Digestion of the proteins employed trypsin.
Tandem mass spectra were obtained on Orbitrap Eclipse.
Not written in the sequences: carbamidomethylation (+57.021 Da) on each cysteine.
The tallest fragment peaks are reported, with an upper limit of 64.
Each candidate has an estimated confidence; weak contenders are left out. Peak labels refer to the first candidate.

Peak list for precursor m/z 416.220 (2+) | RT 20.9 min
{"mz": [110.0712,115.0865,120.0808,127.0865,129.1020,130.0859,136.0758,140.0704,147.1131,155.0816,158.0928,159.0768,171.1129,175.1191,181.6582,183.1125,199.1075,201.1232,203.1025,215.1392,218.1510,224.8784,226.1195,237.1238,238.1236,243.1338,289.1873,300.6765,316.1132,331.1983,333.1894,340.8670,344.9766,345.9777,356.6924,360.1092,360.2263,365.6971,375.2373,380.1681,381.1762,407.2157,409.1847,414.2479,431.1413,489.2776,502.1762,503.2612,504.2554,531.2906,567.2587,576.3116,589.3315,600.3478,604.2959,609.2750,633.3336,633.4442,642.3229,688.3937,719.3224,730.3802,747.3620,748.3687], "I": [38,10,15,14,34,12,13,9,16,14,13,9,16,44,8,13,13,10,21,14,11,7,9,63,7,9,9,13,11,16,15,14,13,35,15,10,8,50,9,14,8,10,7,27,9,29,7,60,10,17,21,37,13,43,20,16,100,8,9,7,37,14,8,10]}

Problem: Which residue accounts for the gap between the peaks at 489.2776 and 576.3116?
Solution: That is a gap of 87.0340, so it matches serine (S) (residue mass 87.0320).

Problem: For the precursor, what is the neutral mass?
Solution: Computed: 830.425 Da. Method: (m/z − 1.00728) × 2.

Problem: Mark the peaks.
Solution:
175.1191 y1
333.1894 y3
489.2776 y5
576.3116 y6
633.3336 y7
730.3802 y8
365.6971 y8²⁺
199.1075 b2
158.0928 y1-NH3
414.2479 y4-H2O
356.6924 y8-H2O²⁺
171.1129 a2
407.2157 parent-H2O²⁺

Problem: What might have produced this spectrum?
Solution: TPGSGVSAR, 99%
Likely co-fragmented peptide: LDDEAAAK, 2+, precursor 416.71. Ions: y1 147.1131, y2 218.1510, y3 289.1873, y4 360.2263, y6 604.2959, y7 719.3224